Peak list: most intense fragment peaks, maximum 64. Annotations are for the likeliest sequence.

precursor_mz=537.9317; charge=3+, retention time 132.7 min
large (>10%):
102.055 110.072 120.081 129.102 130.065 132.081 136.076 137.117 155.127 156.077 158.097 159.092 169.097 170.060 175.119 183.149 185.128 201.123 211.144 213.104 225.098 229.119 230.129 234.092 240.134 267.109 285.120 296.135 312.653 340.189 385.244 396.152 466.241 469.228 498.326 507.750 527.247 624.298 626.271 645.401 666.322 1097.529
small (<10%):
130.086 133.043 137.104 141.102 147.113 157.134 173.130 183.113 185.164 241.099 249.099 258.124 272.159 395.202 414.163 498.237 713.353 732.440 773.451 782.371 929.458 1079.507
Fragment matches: y1 +H 156.077; y2 +E 285.120; y3 +E 414.163; y4 +L 527.247; y5 +P 624.298; y5++ 312.653; y7 +GT 782.371; y10 +PAF 1097.529; y13++ +AEK 713.353; b2 +WA 258.124; y2-H2O 267.109; y3-H2O 396.152; y10-H2O 1079.507; b4-NH3 498.237; b6-NH3 666.322; a2 230.129; int(PA-CO) 141.102; int(PA) 169.097; int(PL-CO) 183.149; int(PL) 211.144; int(PLE) 340.189; int(PLEE) 469.228; imm(E) 102.055; imm(H) 110.072; imm(F) 120.081; imm(W) 159.092
Sequence: WAEKPAFGTPLEEH
Posterior probability: 99%
Mass error: +0.2 ppm
Share of listed intensity explained: 51%
Backbone bonds with an ion: 9 of 13
Neutral mass: 1610.773 Da

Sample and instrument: Taxon: Homo sapiens. Sample details: material: formalin-fixed paraffin-embedded tumor tissue; clinical group: diffuse large B-cell lymphoma; mixed: patient tumor and super-SILAC cell line standard; extract: tryptic peptides, strong anion exchange fractionation. Precursor fragmentation: HCD.